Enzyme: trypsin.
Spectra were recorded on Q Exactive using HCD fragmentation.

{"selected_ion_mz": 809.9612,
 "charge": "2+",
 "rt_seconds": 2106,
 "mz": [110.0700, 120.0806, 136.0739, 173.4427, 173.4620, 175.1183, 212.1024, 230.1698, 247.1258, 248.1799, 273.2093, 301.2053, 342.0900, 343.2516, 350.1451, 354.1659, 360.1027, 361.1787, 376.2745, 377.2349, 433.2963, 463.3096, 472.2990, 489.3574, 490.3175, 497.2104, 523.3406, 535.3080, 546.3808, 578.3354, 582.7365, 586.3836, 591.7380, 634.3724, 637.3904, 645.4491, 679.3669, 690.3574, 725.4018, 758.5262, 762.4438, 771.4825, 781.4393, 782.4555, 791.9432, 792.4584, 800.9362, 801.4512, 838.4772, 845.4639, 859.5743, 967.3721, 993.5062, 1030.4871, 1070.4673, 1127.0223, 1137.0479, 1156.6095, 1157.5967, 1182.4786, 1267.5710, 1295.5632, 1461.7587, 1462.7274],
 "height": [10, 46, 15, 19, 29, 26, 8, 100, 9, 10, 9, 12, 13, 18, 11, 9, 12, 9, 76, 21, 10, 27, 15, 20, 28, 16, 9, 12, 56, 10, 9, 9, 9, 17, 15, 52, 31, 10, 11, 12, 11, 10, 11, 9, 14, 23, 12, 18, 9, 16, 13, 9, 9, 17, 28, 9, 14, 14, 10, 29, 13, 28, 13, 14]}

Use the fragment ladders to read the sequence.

Neutral precursor mass: 1617.908 Da, from m/z 809.9612 at charge 2+.

y series, read from the C-terminus, beginning at water plus a proton (19.018):
y1 376.2745: +357.2567 = K(+229.16)
y2 463.3096: +87.0351 = S
y3 578.3354: +115.0258 = possibly D
y4 725.4018: +147.0664 = F
y5 838.4772: +113.0754 = L/I
How far from the last y ion to MH+? 780.44 = a gap of unknown composition

Reading the b ions from the N-terminus, with a proton (1.007) as the start:
b1 301.2053: +300.1980 = A with the terminal +229.16
b3 535.3080: +234.1027 = a gap (could be A + Y, or F + S, or H + P, in either order)
b4 634.3724: +99.0644 = V
b5 781.4393: +147.0669 = F
b 1156.6095: +375.1702 = a gap of unknown composition
From: last b ion; to: whole peptide (MH+ - H2O); difference: 444.30 = a gap (could be K(+229.16) + S, in either order)

What the steps support is [TMT6plex]-A<234.1027>VFLF<115.0258>SK[TMT6plex]; they leave the rest open. Any L could be I.

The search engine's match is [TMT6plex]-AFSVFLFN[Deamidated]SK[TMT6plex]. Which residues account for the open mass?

234.1027: FS, 234.100 by calculation
115.0258: N[Deamidated], 115.027 by calculation
Calculated mass 1617.917 Da; observed 1617.908 Da.

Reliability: highly likely
Fragment annotation:
376.2745,y(1)
463.3096,y(2)
578.3354,y(3)
725.4018,y(4)
838.4772,y(5)
301.2053,b(1)
535.3080,b(3)
634.3724,b(4)
781.4393,b(5)
1156.6095,b(8)
273.2093,a(1)
801.4512,parent-NH3 2+
120.0806,immonium F
230.1698,tag ion